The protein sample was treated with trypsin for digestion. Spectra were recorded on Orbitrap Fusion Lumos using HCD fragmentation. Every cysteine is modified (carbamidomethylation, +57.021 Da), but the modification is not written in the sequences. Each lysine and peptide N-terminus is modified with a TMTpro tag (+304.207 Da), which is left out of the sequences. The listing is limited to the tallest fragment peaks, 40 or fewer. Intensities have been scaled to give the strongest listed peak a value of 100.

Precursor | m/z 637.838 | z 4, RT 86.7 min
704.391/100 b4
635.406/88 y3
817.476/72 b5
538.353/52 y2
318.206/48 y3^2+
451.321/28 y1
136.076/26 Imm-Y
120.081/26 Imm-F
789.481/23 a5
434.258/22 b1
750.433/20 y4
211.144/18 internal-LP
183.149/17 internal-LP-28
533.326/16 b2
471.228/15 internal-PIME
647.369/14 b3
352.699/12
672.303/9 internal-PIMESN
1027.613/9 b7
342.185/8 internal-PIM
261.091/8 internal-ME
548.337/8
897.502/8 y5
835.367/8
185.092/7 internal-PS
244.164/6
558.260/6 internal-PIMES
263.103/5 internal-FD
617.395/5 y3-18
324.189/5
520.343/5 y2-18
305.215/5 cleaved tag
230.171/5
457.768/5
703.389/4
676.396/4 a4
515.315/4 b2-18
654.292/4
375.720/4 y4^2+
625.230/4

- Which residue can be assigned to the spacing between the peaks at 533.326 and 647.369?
  The observed gap, 114.043, agrees with the residue mass of asparagine (N), 114.043.

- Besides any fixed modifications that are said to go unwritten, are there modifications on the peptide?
  Nope.

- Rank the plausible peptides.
  EVNGLPIMESNYFDPSK (very high, 99%)

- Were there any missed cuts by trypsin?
  None present.